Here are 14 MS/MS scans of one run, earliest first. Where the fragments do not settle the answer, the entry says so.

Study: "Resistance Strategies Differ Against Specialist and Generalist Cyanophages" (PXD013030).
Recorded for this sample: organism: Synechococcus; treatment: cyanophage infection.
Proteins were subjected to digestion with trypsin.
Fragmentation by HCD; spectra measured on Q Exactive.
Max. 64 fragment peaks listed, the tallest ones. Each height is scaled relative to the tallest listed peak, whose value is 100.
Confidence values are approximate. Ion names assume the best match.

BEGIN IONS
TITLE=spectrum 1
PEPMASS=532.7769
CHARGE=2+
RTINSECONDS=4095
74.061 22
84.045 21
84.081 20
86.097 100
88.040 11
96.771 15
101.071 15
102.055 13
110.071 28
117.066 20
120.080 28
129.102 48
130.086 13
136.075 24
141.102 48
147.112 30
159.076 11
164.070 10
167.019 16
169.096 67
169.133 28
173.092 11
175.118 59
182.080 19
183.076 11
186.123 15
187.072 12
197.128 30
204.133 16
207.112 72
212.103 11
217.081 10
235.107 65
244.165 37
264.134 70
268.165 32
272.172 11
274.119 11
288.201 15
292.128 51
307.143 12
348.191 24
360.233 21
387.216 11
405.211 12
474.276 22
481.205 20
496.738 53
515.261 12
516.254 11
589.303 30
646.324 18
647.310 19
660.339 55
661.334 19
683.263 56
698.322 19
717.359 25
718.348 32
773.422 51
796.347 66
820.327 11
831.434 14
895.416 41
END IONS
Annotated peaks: 175.12 -> y1 +R; 474.28 -> y4 +GNK; 589.30 -> y5 +D; 660.34 -> y6 +A; 773.42 -> y7 +I; 387.22 -> y7++; 292.13 -> b2 +[Carbamidomethyl]-SF; 405.21 -> b3 +I; 274.12 -> b2-H2O; 117.07 -> a1; 264.13 -> a2; 84.08 -> imm. K-NH3; 86.10 -> imm. L/I; 88.04 -> imm. D; 120.08 -> imm. F
Putative IDs:
1. [Carbamidomethyl]-SFIADGNKR, probability 0.60
Observed mass: 1063.539 Da

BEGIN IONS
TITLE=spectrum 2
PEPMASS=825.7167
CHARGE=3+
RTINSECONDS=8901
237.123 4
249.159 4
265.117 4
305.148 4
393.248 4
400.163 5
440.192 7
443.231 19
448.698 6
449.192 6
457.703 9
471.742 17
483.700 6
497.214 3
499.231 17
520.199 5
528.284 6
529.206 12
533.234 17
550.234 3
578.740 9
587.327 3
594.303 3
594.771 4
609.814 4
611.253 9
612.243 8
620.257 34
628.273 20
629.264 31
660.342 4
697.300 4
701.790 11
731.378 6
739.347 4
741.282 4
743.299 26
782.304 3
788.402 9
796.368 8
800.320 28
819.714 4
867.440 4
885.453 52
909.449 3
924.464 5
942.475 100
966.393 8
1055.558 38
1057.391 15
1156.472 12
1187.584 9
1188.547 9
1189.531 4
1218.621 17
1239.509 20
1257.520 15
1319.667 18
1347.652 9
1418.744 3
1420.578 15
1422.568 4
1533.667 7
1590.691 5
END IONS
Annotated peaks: 393.25 -> y3 +FVK; 587.33 -> y5 +GH; 731.38 -> y7 +GS; 788.40 -> y8 +G; 885.45 -> y9 +P; 443.23 -> y9++; 942.48 -> y10 +G; 471.74 -> y10++; 1055.56 -> y11 +I; 528.28 -> y11++; 1218.62 -> y12 +Y; 609.81 -> y12++; 1319.67 -> y13 +T; 660.34 -> y13++; 1418.74 -> y14 +V; 628.27 -> b6; 743.30 -> b7 +D; 800.32 -> b8 +G; 1156.47 -> b11 +PC[Carbamidomethyl]V; 1257.52 -> b12 +T; 1420.58 -> b13 +Y; 1533.67 -> b14 +I; 1590.69 -> b15 +G; 867.44 -> y9-H2O; 924.46 -> y10-H2O; 400.16 -> b4-H2O; 499.23 -> b5-H2O; 611.25 -> b6-NH3; 782.30 -> b8-H2O; 1239.51 -> b12-H2O; 819.71 -> precursor-H2O+++; 237.12 -> internal TY-CO; 265.12 -> internal TY
Putative IDs:
1. M[Oxidation]AAQVE[Dehydrated]DGPC[Carbamidomethyl]VTYIGPGGSGHFVK, probability 0.40
2. M[Oxidation]AAQVED[Dehydrated]GPC[Carbamidomethyl]VTYIGPGGSGHFVK, probability 0.10
Too few site-determining ions to place the modification firmly.
Observed mass: 2474.128 Da

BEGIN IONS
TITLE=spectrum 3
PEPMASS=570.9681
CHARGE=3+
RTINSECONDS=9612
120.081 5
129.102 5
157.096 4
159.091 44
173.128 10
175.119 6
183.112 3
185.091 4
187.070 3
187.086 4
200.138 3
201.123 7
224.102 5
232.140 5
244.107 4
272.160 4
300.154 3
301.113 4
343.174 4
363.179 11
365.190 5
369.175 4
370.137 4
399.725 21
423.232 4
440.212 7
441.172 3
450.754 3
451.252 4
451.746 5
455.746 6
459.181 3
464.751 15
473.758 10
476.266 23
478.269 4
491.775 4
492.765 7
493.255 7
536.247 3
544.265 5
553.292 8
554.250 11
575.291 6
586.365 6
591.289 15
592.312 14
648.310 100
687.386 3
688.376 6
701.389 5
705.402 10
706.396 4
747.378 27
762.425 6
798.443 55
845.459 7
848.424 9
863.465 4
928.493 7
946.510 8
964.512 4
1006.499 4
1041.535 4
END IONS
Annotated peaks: no assignments
Putative IDs: unassigned
Observed mass: 1709.882 Da

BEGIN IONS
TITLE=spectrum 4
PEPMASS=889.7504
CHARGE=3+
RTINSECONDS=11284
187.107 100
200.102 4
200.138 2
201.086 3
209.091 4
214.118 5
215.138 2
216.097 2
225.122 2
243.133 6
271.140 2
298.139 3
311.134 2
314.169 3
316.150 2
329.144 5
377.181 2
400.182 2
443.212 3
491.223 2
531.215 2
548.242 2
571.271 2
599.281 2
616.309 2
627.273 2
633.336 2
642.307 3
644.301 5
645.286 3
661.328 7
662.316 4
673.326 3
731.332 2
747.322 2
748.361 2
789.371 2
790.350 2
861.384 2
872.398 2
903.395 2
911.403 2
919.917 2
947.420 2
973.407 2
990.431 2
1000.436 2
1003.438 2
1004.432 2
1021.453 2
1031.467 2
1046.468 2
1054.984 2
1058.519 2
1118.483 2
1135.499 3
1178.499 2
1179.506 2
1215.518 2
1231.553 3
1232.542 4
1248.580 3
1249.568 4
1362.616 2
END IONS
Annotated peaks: 187.11 -> y2 +PA; 316.15 -> y3 +E; 214.12 -> b2 +VN; 377.18 -> b3 +Y; 491.22 -> b4 +N; 548.24 -> b5 +G; 661.33 -> b6 +I; 748.36 -> b7 +S; 1021.45 -> b10 +GSE; 1135.50 -> b12 +GG; 1248.58 -> b13 +I; 1362.62 -> b14 +N; 298.14 -> y3-H2O; 531.22 -> b5-NH3; 644.30 -> b6-NH3; 731.33 -> b7-NH3; 1003.44 -> b10-H2O; 1004.43 -> b10-NH3; 1231.55 -> b13-NH3; 633.34 -> a6; 200.10 -> internal AQ; 201.09 -> internal AE; 215.14 -> internal EL-CO; 216.10 -> internal NT; 225.12 -> internal EL-H2O; 243.13 -> internal EL; 271.14 -> internal AQA; 311.13 -> internal QAE-H2O; 314.17 -> internal AEL; 329.14 -> internal QAE; 400.18 -> internal AQAE; 443.21 -> internal AELE
Putative IDs:
1. VNYNGISGSEGGINTNNFAQAELEPA at M+1, probability 0.90
Elemental formula: C113H172N32O43; Monoisotopic mass: 2665.2256 Da; Explained intensity: 73%; Bonds covered: 12 of 25; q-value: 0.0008; Observed mass: 2666.229 Da (M+1 peak)

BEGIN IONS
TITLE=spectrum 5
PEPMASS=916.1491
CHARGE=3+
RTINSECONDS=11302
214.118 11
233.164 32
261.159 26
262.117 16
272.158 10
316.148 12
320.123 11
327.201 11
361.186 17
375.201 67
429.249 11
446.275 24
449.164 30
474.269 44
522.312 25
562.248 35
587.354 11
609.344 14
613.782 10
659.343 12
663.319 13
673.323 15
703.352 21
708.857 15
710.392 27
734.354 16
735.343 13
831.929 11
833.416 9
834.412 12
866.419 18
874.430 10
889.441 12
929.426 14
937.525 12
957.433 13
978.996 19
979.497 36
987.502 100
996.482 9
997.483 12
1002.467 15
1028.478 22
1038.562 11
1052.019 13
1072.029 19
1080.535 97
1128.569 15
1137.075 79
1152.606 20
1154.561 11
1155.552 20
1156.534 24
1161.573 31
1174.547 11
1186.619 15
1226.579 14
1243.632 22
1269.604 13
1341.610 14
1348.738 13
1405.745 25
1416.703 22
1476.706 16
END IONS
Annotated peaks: no assignments
Putative IDs: no peptide assigned
Observed mass: 2745.425 Da

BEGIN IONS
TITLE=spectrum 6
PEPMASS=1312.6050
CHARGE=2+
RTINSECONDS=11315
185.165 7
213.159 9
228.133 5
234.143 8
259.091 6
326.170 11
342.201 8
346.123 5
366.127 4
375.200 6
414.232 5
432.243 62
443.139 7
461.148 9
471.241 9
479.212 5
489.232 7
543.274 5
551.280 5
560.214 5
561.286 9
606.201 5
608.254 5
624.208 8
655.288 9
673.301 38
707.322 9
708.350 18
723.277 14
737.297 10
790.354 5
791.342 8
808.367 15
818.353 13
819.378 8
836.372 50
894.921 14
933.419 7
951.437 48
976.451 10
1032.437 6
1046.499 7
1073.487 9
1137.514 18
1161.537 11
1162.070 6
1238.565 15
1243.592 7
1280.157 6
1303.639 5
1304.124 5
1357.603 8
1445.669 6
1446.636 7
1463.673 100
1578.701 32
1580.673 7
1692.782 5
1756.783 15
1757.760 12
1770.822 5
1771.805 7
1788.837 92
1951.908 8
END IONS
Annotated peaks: 234.14 -> y2 +SK; 432.24 -> y4 +PT; 561.29 -> y5 +E; 708.35 -> y6 +F; 951.44 -> y8 +N[Deamidated]Q; 1137.51 -> y9 +W; 1238.57 -> y10 +T; 1463.67 -> y12 +PQ; 1578.70 -> y13 +D; 1788.84 -> y15 +PI; 894.92 -> y15++; 1951.91 -> y16 +Y; 976.45 -> y16++; 213.16 -> b2 +IV; 342.20 -> b3 +E; 471.24 -> b4 +E; 673.30 -> b6 +SD; 836.37 -> b7 +Y; 933.42 -> b8 +P; 1046.50 -> b9 +I; 1161.54 -> b10 +D; 414.23 -> y4-H2O; 543.27 -> y5-H2O; 819.38 -> y7-NH3; 1445.67 -> y12-H2O; 1446.64 -> y12-NH3; 1770.82 -> y15-H2O; 655.29 -> b6-H2O; 818.35 -> b7-H2O; 185.17 -> a2; 808.37 -> a7; 259.09 -> internal EE; 326.17 -> internal PID; 346.12 -> internal EES; 366.13 -> internal SDY; 461.15 -> internal EESD; 489.23 -> internal DYPI; 551.28 -> internal PIDPQ
Putative IDs:
1. IVEESDYPIDPQTWN[Deamidated]QFEPTSK, probability 0.80
2. IVEESDYPIDPQTWNQ[Deamidated]FEPTSK, probability 0.20
Too few site-determining ions to place the modification firmly.
Observed mass: 2623.195 Da

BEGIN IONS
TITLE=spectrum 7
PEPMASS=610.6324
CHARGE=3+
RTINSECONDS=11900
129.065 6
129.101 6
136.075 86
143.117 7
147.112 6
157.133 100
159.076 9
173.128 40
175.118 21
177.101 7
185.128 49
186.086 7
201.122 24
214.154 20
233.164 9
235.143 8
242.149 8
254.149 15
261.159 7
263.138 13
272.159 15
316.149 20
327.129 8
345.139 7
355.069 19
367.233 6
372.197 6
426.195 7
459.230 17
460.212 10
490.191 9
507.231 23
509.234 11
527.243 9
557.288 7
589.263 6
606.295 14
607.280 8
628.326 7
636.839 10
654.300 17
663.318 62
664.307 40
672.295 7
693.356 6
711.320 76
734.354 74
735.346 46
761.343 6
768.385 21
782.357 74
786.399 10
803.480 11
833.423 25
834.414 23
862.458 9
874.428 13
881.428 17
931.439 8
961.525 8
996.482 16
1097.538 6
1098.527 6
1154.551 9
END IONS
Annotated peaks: 175.12 -> y1 +R; 507.23 -> y4 +SNM; 654.30 -> y5 +F; 711.32 -> y6 +G; 782.36 -> y7 +A; 881.43 -> y8 +V; 185.13 -> b2 +AL; 272.16 -> b3 +S; 557.29 -> b5 +ID[Carbamidomethyl]; 628.33 -> b6 +A; 786.40 -> b8 +GT; 254.15 -> b3-H2O; 367.23 -> b4-H2O; 768.39 -> b8-H2O; 931.44 -> b9-H2O; 157.13 -> a2; 129.07 -> internal AG; 159.08 -> internal GT; 173.13 -> internal LS-CO; 201.12 -> internal LS; 235.14 -> internal YV-CO; 263.14 -> internal YV; 136.08 -> imm. Y
Putative IDs:
1. ALSID[Carbamidomethyl]AGTYVAGFSNMR, probability 0.75
Observed mass: 1828.875 Da

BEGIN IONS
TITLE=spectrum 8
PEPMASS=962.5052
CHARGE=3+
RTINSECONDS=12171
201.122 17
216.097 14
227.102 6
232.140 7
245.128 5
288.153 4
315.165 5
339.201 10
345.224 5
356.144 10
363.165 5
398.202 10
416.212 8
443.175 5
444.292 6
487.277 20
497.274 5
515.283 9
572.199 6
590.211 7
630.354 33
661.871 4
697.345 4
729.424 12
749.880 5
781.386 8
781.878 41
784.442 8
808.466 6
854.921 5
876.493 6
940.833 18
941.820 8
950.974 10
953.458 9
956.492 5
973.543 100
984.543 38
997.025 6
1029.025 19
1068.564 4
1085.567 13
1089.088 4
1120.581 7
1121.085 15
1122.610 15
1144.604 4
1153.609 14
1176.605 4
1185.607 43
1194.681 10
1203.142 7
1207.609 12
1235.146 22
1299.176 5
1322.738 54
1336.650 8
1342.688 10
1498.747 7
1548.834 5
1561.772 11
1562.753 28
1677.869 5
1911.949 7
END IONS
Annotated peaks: 232.14 -> y2 +GR; 345.22 -> y3 +L; 444.29 -> y4 +V; 630.35 -> y6 +GE; 729.42 -> y7 +V; 876.49 -> y8 +F; 973.54 -> y9 +P; 487.28 -> y9++; 1120.58 -> y10 +M[Oxidation]; 1207.61 -> y11 +S; 1336.65 -> y12 +E; 1562.75 -> y14 +PE; 781.88 -> y14++; 950.97 -> y17++ +PLQ; 1029.03 -> y18++ +R; 1085.57 -> y19++ +L; 1121.09 -> y20++ +A; 1185.61 -> y21++ +E; 1235.15 -> y22++ +V; 1299.18 -> y23++ +Q; 1342.69 -> y24++ +S; 201.12 -> b2 +SL; 288.15 -> b3 +S; 416.21 -> b4 +Q; 515.28 -> b5 +V; 984.54 -> b9; 1194.68 -> b11 +PL; 1322.74 -> b12 +Q; 661.87 -> b12++; 1548.83 -> b14 +PE; 1677.87 -> b15 +E; 1911.95 -> b17 +SM[Oxidation]; 1498.75 -> y14-CH4SO; 749.88 -> y14-CH4SO++; 997.03 -> y18-CH4SO++; 1089.09 -> y20-CH4SO++; 1153.61 -> y21-CH4SO++; 1176.61 -> y21-H2O++; 1203.14 -> y22-CH4SO++; 398.20 -> b4-H2O; 497.27 -> b5-H2O; 697.35 -> b7-H2O; 940.83 -> precursor-CH4SO+++; 216.10 -> internal SQ; 227.10 -> internal PE; 245.13 -> internal PF; 315.17 -> internal SQV; 339.20 -> internal PLQ; 356.14 -> internal PEE; 443.18 -> internal PEES; 590.21 -> internal PEESM[Oxidation]
Putative IDs:
1. SLSQVEALRPLQPEESM[Oxidation]PFVGEVLGR at M+1, probability 0.99
Elemental formula: C126H206N34O41S; Monoisotopic mass: 2883.4800 Da; Explained intensity: 89%; Bonds covered: 20 of 25; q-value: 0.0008; Observed mass: 2884.494 Da (M+1 peak)

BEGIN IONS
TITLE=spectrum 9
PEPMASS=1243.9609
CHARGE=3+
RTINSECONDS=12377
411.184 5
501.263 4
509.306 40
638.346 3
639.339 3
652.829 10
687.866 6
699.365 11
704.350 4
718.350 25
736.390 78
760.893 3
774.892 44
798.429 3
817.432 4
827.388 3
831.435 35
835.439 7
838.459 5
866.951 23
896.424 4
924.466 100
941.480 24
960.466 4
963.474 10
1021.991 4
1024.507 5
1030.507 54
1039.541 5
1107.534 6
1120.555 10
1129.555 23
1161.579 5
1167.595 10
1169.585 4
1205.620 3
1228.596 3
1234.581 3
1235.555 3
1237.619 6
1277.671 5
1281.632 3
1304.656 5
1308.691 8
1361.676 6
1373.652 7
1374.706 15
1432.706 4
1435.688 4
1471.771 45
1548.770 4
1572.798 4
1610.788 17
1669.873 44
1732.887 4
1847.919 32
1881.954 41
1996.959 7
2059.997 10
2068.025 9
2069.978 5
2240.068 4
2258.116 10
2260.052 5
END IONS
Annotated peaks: 509.31 -> y5; 638.35 -> y6 +E; 838.46 -> y8 +SL; 1277.67 -> y12; 639.34 -> y12++; 1374.71 -> y13 +P; 687.87 -> y13++; 1471.77 -> y14 +P; 736.39 -> y14++; 1572.80 -> y15 +T; 1669.87 -> y16 +P; 835.44 -> y16++; 1881.95 -> y18 +PD; 941.48 -> y18++; 1996.96 -> y19 +D; 2068.03 -> y20 +A; 1281.63 -> y24++; 827.39 -> b7; 1039.54 -> b9 +VL; 1167.60 -> b10 +Q; 1304.66 -> b11 +H; 652.83 -> b11++; 1435.69 -> b12 +M; 718.35 -> b12++; 1548.77 -> b13 +L; 774.89 -> b13++; 831.44 -> b14++ +I; 1732.89 -> b15 +A; 866.95 -> b15++; 1847.92 -> b16 +D; 924.47 -> b16++; 2060.00 -> b18 +PD; 1030.51 -> b18++; 2258.12 -> b20 +PT; 1129.56 -> b20++; 1610.79 -> b29++; 1021.99 -> b18-NH3++; 2240.07 -> b20-H2O; 1120.56 -> b20-H2O++; 1237.62 -> precursor-H2O+++; 411.18 -> internal PDPT
Putative IDs:
1. DSERPEIVLQHMLIADPDPTPPPENVSLEPPAPK at M+1, probability 0.99
Elemental formula: C165H262N42O54S; Monoisotopic mass: 3727.8767 Da; Explained intensity: 87%; Bonds covered: 17 of 33; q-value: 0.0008; Observed mass: 3728.861 Da (M+1 peak)

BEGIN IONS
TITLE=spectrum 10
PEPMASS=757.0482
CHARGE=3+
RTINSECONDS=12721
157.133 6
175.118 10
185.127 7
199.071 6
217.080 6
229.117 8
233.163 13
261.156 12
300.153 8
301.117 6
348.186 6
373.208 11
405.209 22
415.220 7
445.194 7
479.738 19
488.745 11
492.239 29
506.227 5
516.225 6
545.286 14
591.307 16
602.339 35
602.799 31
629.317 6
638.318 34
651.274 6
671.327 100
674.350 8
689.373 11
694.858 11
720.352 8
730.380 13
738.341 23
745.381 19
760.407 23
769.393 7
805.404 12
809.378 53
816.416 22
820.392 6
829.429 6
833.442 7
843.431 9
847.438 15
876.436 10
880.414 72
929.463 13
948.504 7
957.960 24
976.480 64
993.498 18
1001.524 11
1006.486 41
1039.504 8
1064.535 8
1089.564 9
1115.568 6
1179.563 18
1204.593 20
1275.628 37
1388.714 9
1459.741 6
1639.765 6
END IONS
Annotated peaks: 175.12 -> y1 +R; 805.40 -> y7; 876.44 -> y8 +A; 1039.50 -> y9 +Y; 185.13 -> b2 +IA; 348.19 -> b3 +Y; 405.21 -> b4 +G; 157.13 -> a2
Putative IDs:
1. IAYGLPVGSELEYADDVTLSR at M+1, probability 0.75
Observed mass: 2268.123 Da (M+1 peak)

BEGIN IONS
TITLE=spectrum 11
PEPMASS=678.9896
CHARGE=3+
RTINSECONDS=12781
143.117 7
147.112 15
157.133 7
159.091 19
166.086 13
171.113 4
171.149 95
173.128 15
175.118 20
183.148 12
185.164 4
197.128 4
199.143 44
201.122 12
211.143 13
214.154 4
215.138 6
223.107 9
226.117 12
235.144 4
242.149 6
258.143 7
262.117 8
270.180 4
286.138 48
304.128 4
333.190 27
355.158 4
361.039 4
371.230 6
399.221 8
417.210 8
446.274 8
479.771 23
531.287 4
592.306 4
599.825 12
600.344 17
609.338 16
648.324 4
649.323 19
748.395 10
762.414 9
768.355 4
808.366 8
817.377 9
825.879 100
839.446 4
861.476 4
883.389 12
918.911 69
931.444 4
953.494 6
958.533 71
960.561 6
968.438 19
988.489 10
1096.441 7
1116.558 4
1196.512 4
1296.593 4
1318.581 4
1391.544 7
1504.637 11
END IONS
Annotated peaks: 147.11 -> y1 +K; 333.19 -> y2 +W; 446.27 -> y3 +L; 609.34 -> y4 +Y; 839.45 -> y6 +MV; 953.49 -> y7 +N; 1116.56 -> y8 +Y; 825.88 -> y13++; 883.39 -> y14++ +D; 918.91 -> y15++ +A; 968.44 -> y16++ +V; 199.14 -> b2 +VV; 270.18 -> b3 +A; 1196.51 -> b11; 768.36 -> y12-H2O++; 592.31 -> b6-H2O; 171.15 -> a2; 143.12 -> internal VA-CO; 171.11 -> internal VA; 226.12 -> internal PQ; 286.14 -> internal VAD; 159.09 -> imm. W
Putative IDs:
1. VVADPQESAYNMVYLWK with a sodium ion in place of a proton (+21.982 Da) (unlocalised), probability 0.90
Observed mass: 2033.947 Da

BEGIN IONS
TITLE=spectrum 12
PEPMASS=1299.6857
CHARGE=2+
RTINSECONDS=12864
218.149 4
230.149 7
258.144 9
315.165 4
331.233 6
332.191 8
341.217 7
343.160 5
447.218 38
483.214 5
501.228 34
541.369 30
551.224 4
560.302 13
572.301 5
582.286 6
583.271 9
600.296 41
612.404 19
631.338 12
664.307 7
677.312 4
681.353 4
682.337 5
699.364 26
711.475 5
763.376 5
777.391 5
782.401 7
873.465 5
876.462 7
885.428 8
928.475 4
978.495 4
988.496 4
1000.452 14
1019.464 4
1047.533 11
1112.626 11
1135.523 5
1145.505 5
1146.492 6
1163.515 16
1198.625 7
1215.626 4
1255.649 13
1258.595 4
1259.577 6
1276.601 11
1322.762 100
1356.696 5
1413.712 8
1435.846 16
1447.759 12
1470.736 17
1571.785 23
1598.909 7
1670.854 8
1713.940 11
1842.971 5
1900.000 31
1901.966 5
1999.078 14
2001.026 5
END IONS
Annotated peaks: 218.15 -> y2 +AK; 331.23 -> y3 +I; 541.37 -> y5 +PI; 612.40 -> y6 +A; 711.48 -> y7 +V; 1112.63 -> y11; 1322.76 -> y13 +PL; 1435.85 -> y14 +L; 1598.91 -> y15 +Y; 1713.94 -> y16 +D; 1842.97 -> y17 +E; 1900.00 -> y18 +G; 1999.08 -> y19 +V; 258.14 -> b3 +SLG; 315.17 -> b4 +G; 501.23 -> b5 +E[Carbamidomethyl]; 600.30 -> b6 +V; 699.36 -> b7 +V; 885.43 -> b9 +GE; 1000.45 -> b10 +D; 1163.52 -> b11 +Y; 1276.60 -> b12 +L; 483.21 -> b5-H2O; 582.29 -> b6-H2O; 681.35 -> b7-H2O; 1145.51 -> b11-H2O; 1258.60 -> b12-H2O; 230.15 -> a3; 572.30 -> a6; 1135.52 -> a11; 343.16 -> internal GE[Carbamidomethyl]V
Putative IDs:
1. SLGGE[Carbamidomethyl]VVGEDYLPLGNTEVAPIIAK, probability 0.40
2. [Carbamidomethyl]-SLGGEVVGEDYLPLGNTEVAPIIAK, probability 0.25
Too few site-determining ions to place the modification firmly.
Observed mass: 2597.357 Da

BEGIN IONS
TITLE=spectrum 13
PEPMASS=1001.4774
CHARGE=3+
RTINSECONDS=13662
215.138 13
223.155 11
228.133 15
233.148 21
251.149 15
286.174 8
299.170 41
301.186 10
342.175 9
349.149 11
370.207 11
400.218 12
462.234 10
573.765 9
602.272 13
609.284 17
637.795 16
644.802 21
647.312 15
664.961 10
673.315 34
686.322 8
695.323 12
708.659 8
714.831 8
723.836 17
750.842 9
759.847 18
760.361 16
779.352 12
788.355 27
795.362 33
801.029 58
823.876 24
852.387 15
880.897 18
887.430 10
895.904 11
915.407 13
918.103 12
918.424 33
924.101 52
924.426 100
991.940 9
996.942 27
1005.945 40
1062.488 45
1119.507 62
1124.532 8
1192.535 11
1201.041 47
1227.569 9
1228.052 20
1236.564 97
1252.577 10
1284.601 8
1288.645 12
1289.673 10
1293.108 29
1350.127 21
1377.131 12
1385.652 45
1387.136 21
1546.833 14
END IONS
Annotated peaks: 233.15 -> y2 +LT; 251.15 -> b2 +HI; 602.27 -> b11++; 637.80 -> b12++ +A; 673.32 -> b13++ +A; 723.84 -> b14++ +T; 788.36 -> b15++ +E; 823.88 -> b16++ +A; 880.90 -> b17++ +N; 1005.95 -> b19++ +SY; 1062.49 -> b20++ +I; 1119.51 -> b21++ +N; 1201.04 -> b22++ +Y; 1236.56 -> b23++ +A; 1293.11 -> b24++ +I; 1350.13 -> b25++ +N; 1385.65 -> b26++ +A; 215.14 -> y2-H2O; 286.17 -> y3-H2O; 400.22 -> y4-H2O; 714.83 -> b14-H2O++; 779.35 -> b15-H2O++; 915.41 -> b18-H2O++; 996.94 -> b19-H2O++; 1192.54 -> b22-NH3++; 1228.05 -> b23-NH3++; 1284.60 -> b24-NH3++; 1377.13 -> b26-NH3++; 223.16 -> a2; 228.13 -> internal IN; 299.17 -> internal AIN; 349.15 -> internal NYA; 370.21 -> internal AINA; 462.23 -> internal INYA
Putative IDs:
1. HIQSNH[Carbamidomethyl]GLSGDAATEANSYINYAINALT, probability 0.25
2. HIQSNHGLSGD[Carbamidomethyl]AATEANSYINYAINALT, probability 0.15
3. HIQSNHGLSGDAATE[Carbamidomethyl]ANSYINYAINALT, probability 0.15
Too few site-determining ions to place the modification firmly.
Observed mass: 3001.410 Da

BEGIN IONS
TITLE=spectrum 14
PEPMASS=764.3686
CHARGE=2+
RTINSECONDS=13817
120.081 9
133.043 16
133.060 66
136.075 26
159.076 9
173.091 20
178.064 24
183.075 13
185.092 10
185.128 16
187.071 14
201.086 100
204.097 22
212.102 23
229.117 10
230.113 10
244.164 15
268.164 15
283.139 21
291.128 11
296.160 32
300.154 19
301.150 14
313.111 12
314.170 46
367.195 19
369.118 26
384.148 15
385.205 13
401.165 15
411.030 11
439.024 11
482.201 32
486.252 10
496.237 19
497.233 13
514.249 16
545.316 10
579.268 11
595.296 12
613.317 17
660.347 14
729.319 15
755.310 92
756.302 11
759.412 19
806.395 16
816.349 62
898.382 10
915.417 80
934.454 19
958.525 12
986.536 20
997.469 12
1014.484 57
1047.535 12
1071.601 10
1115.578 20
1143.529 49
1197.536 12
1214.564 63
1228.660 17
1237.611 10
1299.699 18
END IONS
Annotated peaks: no assignments
Putative IDs: unknown
Observed mass: 1526.723 Da